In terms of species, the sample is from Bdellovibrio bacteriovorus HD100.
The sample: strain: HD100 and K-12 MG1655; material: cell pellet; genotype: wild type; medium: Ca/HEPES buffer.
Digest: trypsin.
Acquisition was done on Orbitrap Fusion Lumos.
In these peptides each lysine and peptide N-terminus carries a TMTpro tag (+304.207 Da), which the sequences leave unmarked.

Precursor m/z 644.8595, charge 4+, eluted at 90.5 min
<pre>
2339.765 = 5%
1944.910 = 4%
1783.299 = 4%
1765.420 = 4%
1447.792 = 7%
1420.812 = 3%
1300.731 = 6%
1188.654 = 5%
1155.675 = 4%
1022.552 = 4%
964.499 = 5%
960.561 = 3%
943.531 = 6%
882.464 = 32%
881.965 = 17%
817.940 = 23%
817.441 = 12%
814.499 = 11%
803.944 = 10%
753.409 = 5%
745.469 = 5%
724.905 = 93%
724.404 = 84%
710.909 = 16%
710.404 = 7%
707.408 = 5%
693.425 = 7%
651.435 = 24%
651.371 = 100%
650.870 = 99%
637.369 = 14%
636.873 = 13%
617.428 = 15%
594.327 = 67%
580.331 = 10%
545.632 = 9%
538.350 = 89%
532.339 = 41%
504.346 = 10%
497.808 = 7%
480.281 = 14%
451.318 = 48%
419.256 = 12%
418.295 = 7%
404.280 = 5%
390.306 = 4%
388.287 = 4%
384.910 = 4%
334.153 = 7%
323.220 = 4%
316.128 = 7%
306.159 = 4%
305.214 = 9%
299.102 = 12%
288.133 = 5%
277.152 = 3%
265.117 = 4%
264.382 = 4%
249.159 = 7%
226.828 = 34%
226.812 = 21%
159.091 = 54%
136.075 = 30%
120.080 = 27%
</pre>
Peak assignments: 451.32 y1, 538.35 y2, 651.44 y3, 814.50 y4, 943.53 y5, 480.28 b7^2, 594.33 b9^2, 1300.73 b10, 650.87 b10^2, 1447.79 b11, 724.40 b11^2, 817.44 b12^2, 881.97 b13^2, 249.16 YL-CO internal, 277.15 YL internal, 288.13 WE-CO internal, 306.16 FW-CO internal, 316.13 WE internal, 334.15 FW internal, 120.08 Imm-F, 136.08 Imm-Y, 159.09 Imm-W, 305.21 tag ion, 651.37 b10^2 isotope, 724.91 b11^2 isotope, 817.94 b12^2 isotope, 882.46 b13^2 isotope
Proposed sequence: RPGTGVSPMLFWEYLSK
P(correct): 99%
Elemental formula: C108[13C]14H188N24[15N]4O30S | Theoretical neutral mass: 2575.4118 Da | Precursor error: -1.1 ppm | Share of listed intensity explained: 73% | Backbone bonds with an ion: 9 of 16 | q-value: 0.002 | Protein match: Putative N-acetylneuraminic acid synthetase (neuB, Q6MMF1) | Measured neutral mass: 2575.409 Da | Order not shown by the fragments: R1-S7, P8-M9